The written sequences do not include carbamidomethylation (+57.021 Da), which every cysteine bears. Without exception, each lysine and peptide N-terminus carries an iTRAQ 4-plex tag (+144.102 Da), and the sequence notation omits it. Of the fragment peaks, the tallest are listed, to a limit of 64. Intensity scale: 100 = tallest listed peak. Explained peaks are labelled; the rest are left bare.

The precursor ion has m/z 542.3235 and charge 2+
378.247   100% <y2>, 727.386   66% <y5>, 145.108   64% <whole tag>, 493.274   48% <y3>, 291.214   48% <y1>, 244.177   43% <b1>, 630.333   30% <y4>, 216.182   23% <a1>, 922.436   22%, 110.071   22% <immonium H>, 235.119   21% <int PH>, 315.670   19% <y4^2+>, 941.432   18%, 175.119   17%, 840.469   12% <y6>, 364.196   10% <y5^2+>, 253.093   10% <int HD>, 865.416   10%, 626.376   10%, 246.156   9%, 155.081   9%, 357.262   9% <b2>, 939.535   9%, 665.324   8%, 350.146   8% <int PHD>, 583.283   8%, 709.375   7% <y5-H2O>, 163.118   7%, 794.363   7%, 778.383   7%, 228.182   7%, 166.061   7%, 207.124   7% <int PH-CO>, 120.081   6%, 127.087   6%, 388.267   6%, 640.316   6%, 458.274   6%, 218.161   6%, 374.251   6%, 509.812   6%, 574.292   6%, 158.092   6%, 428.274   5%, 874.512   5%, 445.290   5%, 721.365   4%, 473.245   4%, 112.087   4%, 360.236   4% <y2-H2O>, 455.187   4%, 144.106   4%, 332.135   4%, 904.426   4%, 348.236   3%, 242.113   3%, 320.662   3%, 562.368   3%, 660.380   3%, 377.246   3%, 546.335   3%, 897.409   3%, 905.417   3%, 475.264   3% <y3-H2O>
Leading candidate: VLPHDSK
Confidence: high
Lower-ranked matches: none
Chemical formula: C43[13C]6H82N12[15N]2O13
Error: -0.3 ppm
Share of listed intensity explained: 66%
Taxon: Mus musculus
Precursor neutral mass: 1082.632 Da
Order taken from the database: none

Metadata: Organism(s): Mus musculus. Conditions of this sample: material: sperm; itraq mix: Cmtm4 knockout and wild type. Protein digestion was performed with trypsin. Spectra from Q Exactive.